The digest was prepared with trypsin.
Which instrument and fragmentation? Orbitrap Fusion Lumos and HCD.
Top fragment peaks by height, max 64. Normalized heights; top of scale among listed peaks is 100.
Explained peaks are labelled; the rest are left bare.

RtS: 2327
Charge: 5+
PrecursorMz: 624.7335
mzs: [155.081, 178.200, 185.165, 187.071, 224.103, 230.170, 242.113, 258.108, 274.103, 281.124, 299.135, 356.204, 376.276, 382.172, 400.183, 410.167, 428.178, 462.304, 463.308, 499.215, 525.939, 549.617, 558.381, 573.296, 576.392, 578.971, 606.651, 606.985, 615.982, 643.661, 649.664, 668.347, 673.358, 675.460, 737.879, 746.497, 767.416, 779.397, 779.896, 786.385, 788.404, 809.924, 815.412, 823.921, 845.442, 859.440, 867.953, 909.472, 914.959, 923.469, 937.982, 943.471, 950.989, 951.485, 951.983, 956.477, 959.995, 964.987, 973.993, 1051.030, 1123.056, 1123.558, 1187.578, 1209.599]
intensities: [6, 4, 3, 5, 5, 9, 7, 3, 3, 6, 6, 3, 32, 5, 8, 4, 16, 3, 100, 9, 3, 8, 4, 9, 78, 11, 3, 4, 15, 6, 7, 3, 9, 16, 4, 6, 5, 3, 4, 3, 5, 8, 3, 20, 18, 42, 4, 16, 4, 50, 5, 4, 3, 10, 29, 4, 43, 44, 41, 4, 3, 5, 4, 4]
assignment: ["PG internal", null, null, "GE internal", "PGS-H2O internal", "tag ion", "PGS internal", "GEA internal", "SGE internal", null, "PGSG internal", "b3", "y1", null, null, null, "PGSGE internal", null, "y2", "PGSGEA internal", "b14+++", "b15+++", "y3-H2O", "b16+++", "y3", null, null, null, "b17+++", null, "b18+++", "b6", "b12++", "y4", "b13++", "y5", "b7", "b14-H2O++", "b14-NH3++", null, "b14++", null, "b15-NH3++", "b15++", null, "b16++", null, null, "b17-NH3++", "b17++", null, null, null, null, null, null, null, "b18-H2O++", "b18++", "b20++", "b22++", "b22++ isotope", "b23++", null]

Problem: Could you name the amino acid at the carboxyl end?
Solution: Lysine (K).

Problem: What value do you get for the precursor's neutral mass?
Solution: In daltons, 3118.631, from (m/z − 1.00728) × 5.

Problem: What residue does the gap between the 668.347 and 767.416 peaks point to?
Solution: The gap amounts to 99.069; the matching residue is valine (V) at residue mass 99.068.

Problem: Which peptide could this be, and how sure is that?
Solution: AQRPSQVHGLRDETAAQTPGSGEAVLSK[+229.1629]
Estimated probability: 99%
Other candidates: none in contention

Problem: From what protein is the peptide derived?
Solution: Transport and Golgi organization protein 1 homolog (Mia3, Q8BI84), residues 800 to 827.

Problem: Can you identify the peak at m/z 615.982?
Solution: That's b17+++ at m/z 615.982, in other words the first 17 residues (AQRPSQVHGLRDETAAQ), charge 3+.

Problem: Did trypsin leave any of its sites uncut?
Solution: 1 found, after R11.

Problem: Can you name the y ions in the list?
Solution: y1, y2, y3, y4 and y5.